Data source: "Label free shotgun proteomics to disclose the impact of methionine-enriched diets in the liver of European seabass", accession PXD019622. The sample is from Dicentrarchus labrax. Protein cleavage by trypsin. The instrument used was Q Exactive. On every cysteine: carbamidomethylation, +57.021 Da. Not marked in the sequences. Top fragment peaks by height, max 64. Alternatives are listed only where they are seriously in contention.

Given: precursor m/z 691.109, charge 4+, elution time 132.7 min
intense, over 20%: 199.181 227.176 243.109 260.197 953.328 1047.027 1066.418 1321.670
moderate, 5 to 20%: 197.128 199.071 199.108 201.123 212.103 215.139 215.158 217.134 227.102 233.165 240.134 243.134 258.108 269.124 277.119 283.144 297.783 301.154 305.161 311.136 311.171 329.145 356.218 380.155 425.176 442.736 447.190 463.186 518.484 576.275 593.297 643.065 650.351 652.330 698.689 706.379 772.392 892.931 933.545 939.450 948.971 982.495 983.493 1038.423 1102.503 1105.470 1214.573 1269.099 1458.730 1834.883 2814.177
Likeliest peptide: ILEAGANPVIGHMHPEIFEIMSDIK
Match probability: 90%
Not ruled out: none found
Elemental formula: C124H197N31O36S2; Calculated mass: 2760.3979 Da; Bond coverage: 10 of 24; Observed mass: 2760.407 Da
Peak assignments:
* 260.197 = y2 +IK
* 593.297 = y5 +MSD
* 706.379 = y6 +I
* 982.495 = y8 +FE
* 1321.670 = y11 +PEI
* 1458.730 = y12 +H
* 948.971 = y16(2+)
* 1047.027 = y18(2+) +PV
* 227.176 = b2 +IL
* 356.218 = b3 +E
* 652.330 = b7-17
* 199.181 = a2
* 197.128 = int. PV
* 199.108 = int. PE-28
* 212.103 = int. NP
* 215.139 = int. LE-28
* 227.102 = int. PE
* 243.109 = int. GAN
* 243.134 = int. LE
* 258.108 = int. EAG
* 277.119 = int. FE
* 311.171 = int. NPV
* 329.145 = int. EAGA
* 447.190 = int. IMSD
* 463.186 = int. GHMH
* 983.493 = y8 iso1